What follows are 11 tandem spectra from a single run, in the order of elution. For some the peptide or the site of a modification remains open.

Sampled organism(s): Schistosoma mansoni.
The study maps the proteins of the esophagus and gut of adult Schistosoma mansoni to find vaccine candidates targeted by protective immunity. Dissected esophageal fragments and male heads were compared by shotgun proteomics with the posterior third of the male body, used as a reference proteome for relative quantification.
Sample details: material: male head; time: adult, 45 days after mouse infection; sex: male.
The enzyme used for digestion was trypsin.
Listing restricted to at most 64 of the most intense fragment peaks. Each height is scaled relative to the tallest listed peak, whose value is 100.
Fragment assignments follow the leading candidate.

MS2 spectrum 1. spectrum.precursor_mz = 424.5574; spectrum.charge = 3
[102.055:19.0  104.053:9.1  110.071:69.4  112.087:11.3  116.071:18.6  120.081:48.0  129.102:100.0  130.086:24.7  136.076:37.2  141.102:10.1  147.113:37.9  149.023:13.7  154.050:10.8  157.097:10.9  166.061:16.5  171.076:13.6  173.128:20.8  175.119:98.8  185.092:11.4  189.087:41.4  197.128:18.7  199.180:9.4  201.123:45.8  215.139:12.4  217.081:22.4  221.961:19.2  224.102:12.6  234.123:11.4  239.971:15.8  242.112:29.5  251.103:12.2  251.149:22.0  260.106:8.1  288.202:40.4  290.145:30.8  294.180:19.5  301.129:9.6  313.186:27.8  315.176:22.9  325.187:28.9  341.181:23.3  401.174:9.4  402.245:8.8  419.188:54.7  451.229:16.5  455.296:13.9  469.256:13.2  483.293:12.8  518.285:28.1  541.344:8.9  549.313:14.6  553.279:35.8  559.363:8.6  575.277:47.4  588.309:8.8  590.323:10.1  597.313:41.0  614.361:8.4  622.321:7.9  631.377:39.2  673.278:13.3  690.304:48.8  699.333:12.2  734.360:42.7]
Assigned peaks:
175.119,y1
290.145,y2
419.188,y3
575.277,y5
690.304,y6
483.293,b5
401.174,y3-H2O
673.278,y6-NH3
455.296,a5
224.102,int PSG-H2O
242.112,int PSG
341.181,int PSGV
102.055,imm. E
112.087,imm. R-NH3
Candidates, best first:
1. KIPSGVN[Deamidated]GVEDR, secure
Mods: deamidation on N7; Error: -1.1 ppm

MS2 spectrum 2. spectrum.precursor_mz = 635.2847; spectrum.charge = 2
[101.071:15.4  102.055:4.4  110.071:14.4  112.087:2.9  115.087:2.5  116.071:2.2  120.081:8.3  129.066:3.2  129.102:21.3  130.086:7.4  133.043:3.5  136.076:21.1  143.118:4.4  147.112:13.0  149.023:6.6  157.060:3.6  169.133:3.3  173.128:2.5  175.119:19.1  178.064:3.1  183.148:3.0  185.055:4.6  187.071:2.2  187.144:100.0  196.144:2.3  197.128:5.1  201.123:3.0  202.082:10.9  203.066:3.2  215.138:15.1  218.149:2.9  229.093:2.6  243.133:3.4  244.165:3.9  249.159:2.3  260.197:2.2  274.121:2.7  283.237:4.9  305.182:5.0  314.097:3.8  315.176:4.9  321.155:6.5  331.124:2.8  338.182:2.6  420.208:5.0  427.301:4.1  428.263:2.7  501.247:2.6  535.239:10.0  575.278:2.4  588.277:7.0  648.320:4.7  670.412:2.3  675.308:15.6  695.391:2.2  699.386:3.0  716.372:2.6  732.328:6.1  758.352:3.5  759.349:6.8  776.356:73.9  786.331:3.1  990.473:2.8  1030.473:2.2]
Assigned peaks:
147.112,y1
218.149,y2
305.182,y3
420.208,y4
535.239,y5
648.320,y6
202.082,b2
331.124,b3
129.102,y1-H2O
130.086,y1-NH3
201.123,y2-NH3
759.349,y7-NH3
185.055,b2-NH3
314.097,b3-NH3
101.071,imm. Q
102.055,imm. E
136.076,imm. Y
Candidates, best first:
1. SNEYQLN[Deamidated]DSAK, secure
Mods: deamidation on N7; Error: +2.2 ppm

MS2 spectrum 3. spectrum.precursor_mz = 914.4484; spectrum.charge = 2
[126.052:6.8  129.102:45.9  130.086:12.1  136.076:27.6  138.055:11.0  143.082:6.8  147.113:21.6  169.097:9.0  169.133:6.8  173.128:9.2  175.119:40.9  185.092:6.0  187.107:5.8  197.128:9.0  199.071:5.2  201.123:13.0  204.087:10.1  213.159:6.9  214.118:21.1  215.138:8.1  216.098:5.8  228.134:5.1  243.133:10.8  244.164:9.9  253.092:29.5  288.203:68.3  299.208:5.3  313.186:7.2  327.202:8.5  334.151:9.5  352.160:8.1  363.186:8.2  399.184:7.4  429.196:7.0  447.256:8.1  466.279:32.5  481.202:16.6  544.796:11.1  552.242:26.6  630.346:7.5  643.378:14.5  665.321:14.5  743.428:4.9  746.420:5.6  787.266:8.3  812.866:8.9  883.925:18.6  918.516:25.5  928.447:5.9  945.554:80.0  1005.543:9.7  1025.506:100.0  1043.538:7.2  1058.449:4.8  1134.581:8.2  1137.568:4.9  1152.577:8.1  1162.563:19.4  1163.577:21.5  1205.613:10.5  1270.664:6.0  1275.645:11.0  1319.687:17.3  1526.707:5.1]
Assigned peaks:
175.119,y1
928.447,y8
1025.506,y9
1162.563,y10
1275.645,y11
253.092,b2
352.160,b3
481.202,b4
552.242,b5
665.321,b6
334.151,b3-H2O
136.076,imm. Y
Candidates, best first:
1. HDVEAIHPGYGFLSER picked at isotope +1, secure
Mods: none

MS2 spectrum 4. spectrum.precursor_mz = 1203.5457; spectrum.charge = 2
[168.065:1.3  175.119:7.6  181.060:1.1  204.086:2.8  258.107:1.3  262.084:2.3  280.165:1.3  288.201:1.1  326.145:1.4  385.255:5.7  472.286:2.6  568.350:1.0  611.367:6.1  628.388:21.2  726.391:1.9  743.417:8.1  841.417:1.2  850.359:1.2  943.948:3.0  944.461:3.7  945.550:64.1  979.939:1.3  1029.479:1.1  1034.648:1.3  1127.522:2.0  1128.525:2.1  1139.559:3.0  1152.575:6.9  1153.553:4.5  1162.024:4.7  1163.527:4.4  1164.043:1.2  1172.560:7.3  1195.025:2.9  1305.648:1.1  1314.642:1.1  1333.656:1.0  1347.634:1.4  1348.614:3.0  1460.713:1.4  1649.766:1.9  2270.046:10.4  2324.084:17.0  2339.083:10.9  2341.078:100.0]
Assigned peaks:
175.119,y1
288.201,y2
385.255,y3
628.388,y5
743.417,y6
262.084,b2
611.367,y5-NH3
726.391,y6-NH3
841.417,y7-NH3
1347.634,y12-NH3
1460.713,y13-NH3
326.145,b3-CH4SO
Candidates, best first:
1. NM[Oxidation]QESSFSLSGAQYDDSRPIR picked at isotope +2, favoured
2. NM[Oxidation]QESSFSLSGAQ[Deamidated]YDDSRPIR picked at isotope +1, outside chance
A deamidated peptide is hard to tell from a heavier isotope of the unmodified one.

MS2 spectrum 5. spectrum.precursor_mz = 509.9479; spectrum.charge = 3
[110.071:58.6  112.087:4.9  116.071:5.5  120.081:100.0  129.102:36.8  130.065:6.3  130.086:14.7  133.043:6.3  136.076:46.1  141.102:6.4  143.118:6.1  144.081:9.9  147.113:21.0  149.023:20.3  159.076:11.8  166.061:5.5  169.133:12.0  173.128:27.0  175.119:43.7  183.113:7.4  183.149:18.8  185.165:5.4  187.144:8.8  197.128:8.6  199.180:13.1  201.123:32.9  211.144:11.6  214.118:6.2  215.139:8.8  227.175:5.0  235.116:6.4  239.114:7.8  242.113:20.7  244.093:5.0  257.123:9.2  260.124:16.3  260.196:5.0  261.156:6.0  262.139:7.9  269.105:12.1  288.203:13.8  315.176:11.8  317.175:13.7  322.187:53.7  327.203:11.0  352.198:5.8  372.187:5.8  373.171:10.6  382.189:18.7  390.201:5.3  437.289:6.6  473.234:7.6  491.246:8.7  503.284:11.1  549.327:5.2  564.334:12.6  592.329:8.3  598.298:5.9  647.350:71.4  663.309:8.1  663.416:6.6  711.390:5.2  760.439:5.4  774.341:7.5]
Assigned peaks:
147.113,y1
262.139,y2
473.234,y4
239.114,b2
352.198,b3
129.102,y1-H2O
130.086,y1-NH3
598.298,b5-H2O
110.071,imm. H
136.076,imm. Y
Candidates, best first:
1. THLYTLIVNPNN[Deamidated]K, outside chance
2. THLYTLIVNPNNK picked at isotope +1, outside chance
3. THLYTLIVNPN[Deamidated]NK, outside chance

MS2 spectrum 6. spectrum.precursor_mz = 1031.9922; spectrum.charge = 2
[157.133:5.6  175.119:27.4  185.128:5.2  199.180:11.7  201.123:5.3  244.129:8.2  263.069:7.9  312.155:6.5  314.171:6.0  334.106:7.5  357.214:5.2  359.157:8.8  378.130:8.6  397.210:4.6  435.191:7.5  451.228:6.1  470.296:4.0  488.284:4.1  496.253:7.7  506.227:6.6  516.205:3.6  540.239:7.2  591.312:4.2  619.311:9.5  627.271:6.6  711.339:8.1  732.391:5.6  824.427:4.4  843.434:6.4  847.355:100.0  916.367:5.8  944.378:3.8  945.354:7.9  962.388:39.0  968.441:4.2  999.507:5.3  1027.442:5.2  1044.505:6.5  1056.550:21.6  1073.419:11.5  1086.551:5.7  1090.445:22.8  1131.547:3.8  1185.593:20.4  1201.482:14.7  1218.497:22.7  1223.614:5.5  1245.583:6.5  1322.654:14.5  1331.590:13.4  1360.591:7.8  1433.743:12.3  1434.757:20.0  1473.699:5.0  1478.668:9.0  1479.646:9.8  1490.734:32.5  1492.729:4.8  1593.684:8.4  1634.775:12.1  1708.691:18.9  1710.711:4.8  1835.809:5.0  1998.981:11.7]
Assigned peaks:
175.119,y1
540.239,y4
627.271,y5
847.355,y7
962.388,y8
1090.445,y9
1218.497,y10
1331.590,y11
1478.668,y12
1593.684,y13
1708.691,y14
470.296,b4
732.391,b6
435.191,y3-H2O
944.378,y8-H2O
945.354,y8-NH3
1073.419,y9-NH3
1201.482,y10-NH3
199.180,a2
244.129,int KD
357.214,int IKD
359.157,int KDD
378.130,int DDF
506.227,int KDDF
Candidates, best first:
1. IIKDDFLQQN[Deamidated]GYSSYDR, secure
Mods: deamidation on N10; Error: +2.7 ppm

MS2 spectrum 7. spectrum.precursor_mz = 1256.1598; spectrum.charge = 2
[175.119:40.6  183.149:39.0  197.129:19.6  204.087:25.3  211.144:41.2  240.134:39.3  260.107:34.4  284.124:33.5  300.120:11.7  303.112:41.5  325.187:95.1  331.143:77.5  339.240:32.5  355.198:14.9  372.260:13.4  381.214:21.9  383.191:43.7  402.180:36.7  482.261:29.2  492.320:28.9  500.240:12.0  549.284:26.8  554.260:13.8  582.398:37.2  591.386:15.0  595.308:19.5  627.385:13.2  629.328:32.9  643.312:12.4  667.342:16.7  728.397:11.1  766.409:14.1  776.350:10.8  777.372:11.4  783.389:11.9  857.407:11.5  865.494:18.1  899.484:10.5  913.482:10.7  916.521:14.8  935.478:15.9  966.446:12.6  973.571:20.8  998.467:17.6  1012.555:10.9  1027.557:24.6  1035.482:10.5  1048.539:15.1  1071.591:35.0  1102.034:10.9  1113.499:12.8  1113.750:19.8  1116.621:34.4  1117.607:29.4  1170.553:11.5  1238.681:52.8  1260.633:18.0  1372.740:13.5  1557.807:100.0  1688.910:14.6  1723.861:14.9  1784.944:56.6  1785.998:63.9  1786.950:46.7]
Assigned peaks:
372.260,y3
582.398,y5
916.521,y8
1372.740,y12
1784.944,y16
260.107,b2
331.143,b3
402.180,b4
899.484,y8-NH3
1027.557,y9-NH3
1117.607,y21-NH3++
240.134,int AAP
300.120,int PSD
303.112,int C[Carbamidomethyl]AA
325.187,int PIN
339.240,int PIK
Candidates, best first:
1. VC[Carbamidomethyl]AAPINPSDINTIQGNYPIKPK picked at isotope +1, probable
Mods: carbamidomethylation on C2

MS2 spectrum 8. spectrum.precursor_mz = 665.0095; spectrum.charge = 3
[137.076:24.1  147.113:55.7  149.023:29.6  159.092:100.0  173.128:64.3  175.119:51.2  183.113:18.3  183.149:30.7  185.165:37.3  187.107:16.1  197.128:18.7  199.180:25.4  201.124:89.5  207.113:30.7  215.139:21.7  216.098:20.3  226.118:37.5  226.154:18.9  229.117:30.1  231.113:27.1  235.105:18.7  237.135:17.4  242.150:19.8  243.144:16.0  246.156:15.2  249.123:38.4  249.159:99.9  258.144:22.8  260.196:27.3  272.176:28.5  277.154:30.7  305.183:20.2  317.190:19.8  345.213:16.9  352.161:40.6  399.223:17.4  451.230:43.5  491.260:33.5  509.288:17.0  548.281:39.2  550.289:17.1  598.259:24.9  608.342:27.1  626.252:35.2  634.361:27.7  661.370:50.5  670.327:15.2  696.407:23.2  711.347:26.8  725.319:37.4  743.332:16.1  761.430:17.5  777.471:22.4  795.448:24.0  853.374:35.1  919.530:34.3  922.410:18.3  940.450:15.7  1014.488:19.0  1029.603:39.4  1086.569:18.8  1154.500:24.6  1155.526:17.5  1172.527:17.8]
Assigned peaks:
260.196,y2
608.342,y5
743.332,b6
1172.527,b10
509.288,y9-NH3++
626.252,b5-H2O
725.319,b6-H2O
853.374,b7-H2O
1154.500,b10-H2O
249.123,a2
Candidates, best first:
1. EFTEHVQSVDIVSFNKL picked at isotope +1, favoured

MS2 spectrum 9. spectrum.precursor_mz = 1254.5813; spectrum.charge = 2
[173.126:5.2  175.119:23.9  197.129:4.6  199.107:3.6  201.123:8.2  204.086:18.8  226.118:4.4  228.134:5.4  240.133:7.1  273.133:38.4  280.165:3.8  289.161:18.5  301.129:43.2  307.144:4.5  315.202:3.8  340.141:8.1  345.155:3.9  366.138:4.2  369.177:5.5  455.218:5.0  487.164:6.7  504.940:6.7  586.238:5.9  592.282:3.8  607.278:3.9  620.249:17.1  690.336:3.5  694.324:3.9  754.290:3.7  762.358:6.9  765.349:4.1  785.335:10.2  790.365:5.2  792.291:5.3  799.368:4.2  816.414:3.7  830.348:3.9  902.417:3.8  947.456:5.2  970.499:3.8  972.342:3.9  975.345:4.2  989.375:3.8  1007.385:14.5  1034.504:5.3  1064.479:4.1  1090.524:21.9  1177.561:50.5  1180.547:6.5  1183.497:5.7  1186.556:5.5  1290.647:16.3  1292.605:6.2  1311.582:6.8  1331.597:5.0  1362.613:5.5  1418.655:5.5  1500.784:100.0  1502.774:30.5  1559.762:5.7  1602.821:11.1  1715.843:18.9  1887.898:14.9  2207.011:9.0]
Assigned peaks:
175.119,y1
289.161,y2
762.358,y6
1090.524,y10
1177.561,y11
1290.647,y12
1500.784,y14
1715.843,y16
1887.898,y18
2207.011,y21
301.129,b2
620.249,b5
792.291,b7
1007.385,b9
340.141,b3-H2O
989.375,b9-H2O
273.133,a2
199.107,int TP
201.123,int IS
Candidates, best first:
1. HYGFDGDNTPIISGSALC[Carbamidomethyl]ALENR picked at isotope +1, probable
Mods: carbamidomethylation on C18

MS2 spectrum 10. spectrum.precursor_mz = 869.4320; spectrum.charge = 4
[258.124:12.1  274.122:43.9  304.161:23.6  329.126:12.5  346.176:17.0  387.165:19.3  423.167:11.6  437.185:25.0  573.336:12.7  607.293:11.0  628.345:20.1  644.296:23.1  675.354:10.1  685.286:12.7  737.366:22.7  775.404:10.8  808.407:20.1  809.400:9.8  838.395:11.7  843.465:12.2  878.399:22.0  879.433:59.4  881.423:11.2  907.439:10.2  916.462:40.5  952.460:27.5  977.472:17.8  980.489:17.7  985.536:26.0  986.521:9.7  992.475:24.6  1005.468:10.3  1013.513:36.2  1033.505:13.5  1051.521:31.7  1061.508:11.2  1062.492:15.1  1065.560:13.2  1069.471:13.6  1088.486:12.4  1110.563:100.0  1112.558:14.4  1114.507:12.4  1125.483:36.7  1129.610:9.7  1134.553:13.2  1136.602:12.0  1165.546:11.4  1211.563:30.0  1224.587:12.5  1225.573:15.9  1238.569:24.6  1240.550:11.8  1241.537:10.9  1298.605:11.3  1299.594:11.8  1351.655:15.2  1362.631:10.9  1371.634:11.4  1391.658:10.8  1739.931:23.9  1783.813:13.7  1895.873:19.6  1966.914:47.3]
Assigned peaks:
304.161,y2
274.122,y4++
644.296,y5
878.399,y7
977.472,y8
1114.507,y9
1211.563,y10
1298.605,y11
992.475,y17++
737.366,y19+++
907.439,b9
1966.914,y17-NH3
329.126,b3-H2O
1033.505,b11-H2O
Candidates, best first:
1. VSC[Carbamidomethyl]PVIGGHSGITILPVISQ[Deamidated]C[Carbamidomethyl]SPHVSFPQDER, favoured
2. VSC[Carbamidomethyl]PVIGGHSGITILPVISQC[Carbamidomethyl]SPHVSFPQDER picked at isotope +1, outside chance
A deamidated peptide is hard to tell from a heavier isotope of the unmodified one.

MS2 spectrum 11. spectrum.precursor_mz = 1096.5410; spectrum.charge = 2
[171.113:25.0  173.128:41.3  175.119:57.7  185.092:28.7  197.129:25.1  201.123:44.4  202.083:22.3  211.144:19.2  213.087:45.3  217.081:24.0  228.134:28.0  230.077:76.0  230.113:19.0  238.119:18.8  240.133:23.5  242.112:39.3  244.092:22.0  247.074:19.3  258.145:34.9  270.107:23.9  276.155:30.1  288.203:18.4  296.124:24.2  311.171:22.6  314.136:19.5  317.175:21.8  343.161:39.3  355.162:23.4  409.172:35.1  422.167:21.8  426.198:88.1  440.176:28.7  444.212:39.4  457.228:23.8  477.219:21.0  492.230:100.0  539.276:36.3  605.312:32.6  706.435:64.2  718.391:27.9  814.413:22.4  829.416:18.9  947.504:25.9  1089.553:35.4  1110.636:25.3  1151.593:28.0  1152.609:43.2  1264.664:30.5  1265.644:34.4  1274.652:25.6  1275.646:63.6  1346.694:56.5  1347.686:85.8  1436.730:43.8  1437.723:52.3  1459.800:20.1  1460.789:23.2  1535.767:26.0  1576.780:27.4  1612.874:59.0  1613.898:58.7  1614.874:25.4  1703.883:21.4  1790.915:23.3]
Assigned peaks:
175.119,y1
1089.553,y10
1275.646,y12
1346.694,y13
814.413,y16-H2O++
238.119,b3-H2O
171.113,a2
228.134,a3
1347.686,y13 iso1
Candidates, best first:
1. TPGFSGADIASVC[Carbamidomethyl]N[Deamidated]EAALIAAR, uncertain
2. LNSSSENEALLREEMSNLR, outside chance
The fragments do not clearly separate these candidates.